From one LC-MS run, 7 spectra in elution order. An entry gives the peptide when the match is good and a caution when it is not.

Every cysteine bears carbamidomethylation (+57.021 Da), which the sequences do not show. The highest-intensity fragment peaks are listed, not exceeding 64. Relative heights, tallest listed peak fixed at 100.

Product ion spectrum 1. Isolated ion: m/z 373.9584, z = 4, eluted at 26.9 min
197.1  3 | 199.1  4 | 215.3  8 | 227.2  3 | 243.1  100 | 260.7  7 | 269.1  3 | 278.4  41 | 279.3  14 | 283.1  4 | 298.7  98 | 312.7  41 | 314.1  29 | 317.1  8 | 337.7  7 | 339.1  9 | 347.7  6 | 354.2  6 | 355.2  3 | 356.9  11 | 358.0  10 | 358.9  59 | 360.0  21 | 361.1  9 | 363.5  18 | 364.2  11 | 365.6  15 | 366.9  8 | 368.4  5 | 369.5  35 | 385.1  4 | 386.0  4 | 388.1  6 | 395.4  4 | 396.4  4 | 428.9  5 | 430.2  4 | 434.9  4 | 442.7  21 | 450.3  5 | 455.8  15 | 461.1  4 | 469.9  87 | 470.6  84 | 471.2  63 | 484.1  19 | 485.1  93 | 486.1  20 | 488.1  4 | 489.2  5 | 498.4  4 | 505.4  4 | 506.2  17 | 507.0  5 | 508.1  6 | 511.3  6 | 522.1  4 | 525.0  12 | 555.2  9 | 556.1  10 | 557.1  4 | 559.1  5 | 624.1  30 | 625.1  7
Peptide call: RVEVAPVSEEIHK
Assignment confidence: about even
Ion assignments: 278.4 b5++; 369.5 parent-H2O++++; 385.1 b3+; 469.9 y8++; 484.1 b4+ or b9++; 555.2 b5+

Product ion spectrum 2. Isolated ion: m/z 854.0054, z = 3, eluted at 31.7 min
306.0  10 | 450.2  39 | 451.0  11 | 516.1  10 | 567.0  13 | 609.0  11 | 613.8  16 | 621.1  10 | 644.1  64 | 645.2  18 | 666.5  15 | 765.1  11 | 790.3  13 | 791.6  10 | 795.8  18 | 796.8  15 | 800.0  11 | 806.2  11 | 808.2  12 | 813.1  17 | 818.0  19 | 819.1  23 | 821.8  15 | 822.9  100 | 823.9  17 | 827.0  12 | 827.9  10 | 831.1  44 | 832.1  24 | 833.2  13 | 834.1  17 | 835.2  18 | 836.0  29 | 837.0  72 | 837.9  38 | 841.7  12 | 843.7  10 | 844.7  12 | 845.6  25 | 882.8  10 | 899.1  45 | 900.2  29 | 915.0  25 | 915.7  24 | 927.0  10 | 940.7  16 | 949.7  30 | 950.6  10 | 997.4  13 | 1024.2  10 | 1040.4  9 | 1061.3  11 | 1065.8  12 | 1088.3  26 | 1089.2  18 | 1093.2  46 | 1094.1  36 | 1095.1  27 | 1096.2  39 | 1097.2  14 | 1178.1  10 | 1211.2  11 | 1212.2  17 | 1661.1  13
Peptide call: M(ox)YQGAGGDMGGAM(ox)DDDGPSAGASGAGPK
Assignment confidence: about even
Other possibilities: M(ox)YQGAGGDM(ox)GGAMDDDGPSAGASGAGPK - less likely
Ion assignments, assuming the first: 450.2 y11++; 516.1 y6+; 567.0 b5+; 644.1 y8+; 645.2 y8+ iso1; 831.1 b17++; 882.8 y20++; 899.1 y11+; 900.2 y11+ iso1; 940.7 y21++; 997.4 y23++; 1061.3 y25++

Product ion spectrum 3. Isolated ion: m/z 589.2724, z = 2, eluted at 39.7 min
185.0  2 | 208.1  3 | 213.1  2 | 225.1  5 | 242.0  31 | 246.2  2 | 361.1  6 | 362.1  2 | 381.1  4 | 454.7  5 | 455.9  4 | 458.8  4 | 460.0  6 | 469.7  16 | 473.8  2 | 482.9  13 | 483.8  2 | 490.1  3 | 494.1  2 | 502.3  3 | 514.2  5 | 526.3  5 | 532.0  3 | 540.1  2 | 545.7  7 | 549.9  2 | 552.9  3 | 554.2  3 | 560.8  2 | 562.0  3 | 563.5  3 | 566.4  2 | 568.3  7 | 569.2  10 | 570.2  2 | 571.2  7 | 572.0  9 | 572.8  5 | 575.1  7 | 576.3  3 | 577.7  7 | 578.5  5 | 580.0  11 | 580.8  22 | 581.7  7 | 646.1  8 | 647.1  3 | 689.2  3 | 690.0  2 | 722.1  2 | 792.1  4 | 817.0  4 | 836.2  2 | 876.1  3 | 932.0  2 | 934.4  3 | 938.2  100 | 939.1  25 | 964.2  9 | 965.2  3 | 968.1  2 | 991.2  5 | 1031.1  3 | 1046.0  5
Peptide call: GEDTEWVDVK
Assignment confidence: highly likely
Ion assignments: 246.2 y2+; 361.1 y3+; 460.0 y4+; 532.0 b5+; 580.0 parent-H2O++; 646.1 y5+; 647.1 y5+ iso1; 876.1 y7+; 932.0 b8+; 991.2 y8+; 1031.1 b9+

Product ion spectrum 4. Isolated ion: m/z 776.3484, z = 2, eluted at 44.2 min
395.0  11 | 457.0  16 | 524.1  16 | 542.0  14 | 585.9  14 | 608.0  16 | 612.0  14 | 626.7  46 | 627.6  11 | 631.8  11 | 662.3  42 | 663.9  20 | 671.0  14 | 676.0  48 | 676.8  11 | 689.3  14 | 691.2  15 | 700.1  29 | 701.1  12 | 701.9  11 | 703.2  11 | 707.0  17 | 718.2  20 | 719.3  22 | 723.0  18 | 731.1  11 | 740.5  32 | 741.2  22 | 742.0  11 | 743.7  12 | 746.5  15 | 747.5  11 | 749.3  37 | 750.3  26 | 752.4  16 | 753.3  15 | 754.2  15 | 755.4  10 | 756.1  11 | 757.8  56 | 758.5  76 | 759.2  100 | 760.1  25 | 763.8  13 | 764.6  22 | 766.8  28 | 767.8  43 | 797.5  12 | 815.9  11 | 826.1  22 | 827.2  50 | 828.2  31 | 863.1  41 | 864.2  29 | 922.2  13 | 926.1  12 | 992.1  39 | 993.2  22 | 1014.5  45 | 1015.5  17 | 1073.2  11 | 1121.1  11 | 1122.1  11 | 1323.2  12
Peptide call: EVTTEEYNEFYK
Assignment confidence: almost certain
Ion assignments: 457.0 y3+; 542.0 b5-H2O+; 585.9 y4+; 662.3 y10++; 689.3 b6+; 700.1 y5+; 701.1 y5+ iso1; 863.1 y6+; 864.2 y6+ iso1; 992.1 y7+; 993.2 y7+ iso1

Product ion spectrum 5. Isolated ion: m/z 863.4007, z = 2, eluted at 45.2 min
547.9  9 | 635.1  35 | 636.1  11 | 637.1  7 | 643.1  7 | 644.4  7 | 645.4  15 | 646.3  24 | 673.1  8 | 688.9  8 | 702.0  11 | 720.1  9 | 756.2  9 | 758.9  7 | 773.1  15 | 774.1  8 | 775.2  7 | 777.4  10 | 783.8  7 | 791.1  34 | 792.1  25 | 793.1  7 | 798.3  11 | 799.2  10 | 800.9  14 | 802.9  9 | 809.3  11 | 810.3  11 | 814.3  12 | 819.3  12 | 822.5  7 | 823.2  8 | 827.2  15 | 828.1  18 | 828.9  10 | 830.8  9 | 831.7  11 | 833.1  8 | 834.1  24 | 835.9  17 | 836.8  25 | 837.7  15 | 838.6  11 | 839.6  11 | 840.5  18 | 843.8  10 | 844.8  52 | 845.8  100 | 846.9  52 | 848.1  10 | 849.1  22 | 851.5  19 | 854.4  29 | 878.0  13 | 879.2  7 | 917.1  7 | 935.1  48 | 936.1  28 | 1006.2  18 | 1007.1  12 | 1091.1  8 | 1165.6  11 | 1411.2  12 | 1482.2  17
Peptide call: SYVQELAGSGVSDEER
Assignment confidence: highly likely
Ion assignments: 547.9 y4+; 635.1 y5+; 636.1 y5+ iso1; 688.9 y13++; 720.1 b6+; 773.1 y7-H2O+ or b7-H2O+; 791.1 y7+ or b7+; 854.4 parent-H2O++; 935.1 y9+; 936.1 y9+ iso1; 1006.2 y10+; 1007.1 y10+ iso1; 1091.1 b11+

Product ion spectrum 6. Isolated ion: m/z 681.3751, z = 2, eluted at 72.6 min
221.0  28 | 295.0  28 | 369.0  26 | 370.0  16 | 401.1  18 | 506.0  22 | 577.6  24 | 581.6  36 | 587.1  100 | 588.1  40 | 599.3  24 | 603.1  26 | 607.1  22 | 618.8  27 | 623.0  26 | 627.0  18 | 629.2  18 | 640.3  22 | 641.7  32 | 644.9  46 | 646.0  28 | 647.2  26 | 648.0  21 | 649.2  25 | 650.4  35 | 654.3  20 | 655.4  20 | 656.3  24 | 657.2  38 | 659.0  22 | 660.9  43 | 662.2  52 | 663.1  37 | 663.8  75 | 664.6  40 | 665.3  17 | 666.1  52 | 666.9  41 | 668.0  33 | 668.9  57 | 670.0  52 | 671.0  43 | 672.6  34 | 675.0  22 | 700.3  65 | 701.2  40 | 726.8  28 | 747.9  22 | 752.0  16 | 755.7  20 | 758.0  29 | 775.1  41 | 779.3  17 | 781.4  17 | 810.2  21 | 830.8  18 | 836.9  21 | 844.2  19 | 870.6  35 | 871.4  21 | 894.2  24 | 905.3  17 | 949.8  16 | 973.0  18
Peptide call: VGYDNLIGEIIR
Assignment confidence: highly likely
Ion assignments: 401.1 y3+; 587.1 y5+; 588.1 y5+ iso1; 603.1 y10++; 662.2 b6+; 672.6 parent-H2O++; 700.3 y6+; 775.1 b7+

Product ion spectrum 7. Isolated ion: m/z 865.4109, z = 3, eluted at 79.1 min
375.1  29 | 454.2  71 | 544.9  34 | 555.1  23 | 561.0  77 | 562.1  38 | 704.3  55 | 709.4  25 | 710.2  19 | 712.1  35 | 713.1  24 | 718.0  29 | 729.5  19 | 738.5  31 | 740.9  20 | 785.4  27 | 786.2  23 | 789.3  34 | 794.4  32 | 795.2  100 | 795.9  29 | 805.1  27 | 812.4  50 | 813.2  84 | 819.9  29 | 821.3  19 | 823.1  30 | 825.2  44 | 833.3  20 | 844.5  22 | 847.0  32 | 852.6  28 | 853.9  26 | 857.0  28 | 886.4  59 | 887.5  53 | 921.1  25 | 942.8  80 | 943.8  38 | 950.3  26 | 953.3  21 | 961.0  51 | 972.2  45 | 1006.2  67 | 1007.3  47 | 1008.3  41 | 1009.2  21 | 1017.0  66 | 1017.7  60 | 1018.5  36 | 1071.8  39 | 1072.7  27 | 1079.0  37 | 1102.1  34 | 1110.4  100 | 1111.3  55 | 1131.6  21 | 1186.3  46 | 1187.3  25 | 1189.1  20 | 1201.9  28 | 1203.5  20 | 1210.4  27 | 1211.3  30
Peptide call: YHPDMPAFESDQGIGQFLWTVR
Assignment confidence: almost certain
Ion assignments: 375.1 y3+; 561.0 y4+; 562.1 y4+ iso1; 709.4 b12++; 738.5 b13++; 740.9 b6+; 795.2 b14++; 821.3 y6+; 823.1 b15++; 961.0 b17++; 1006.2 y8+; 1007.3 y8+ iso1; 1017.7 b18++; 1110.4 b19++; 1210.4 b21++

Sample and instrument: enzyme=trypsin. The fragments were produced by CID. Expect fragment mass errors of up to 0.5 m/z.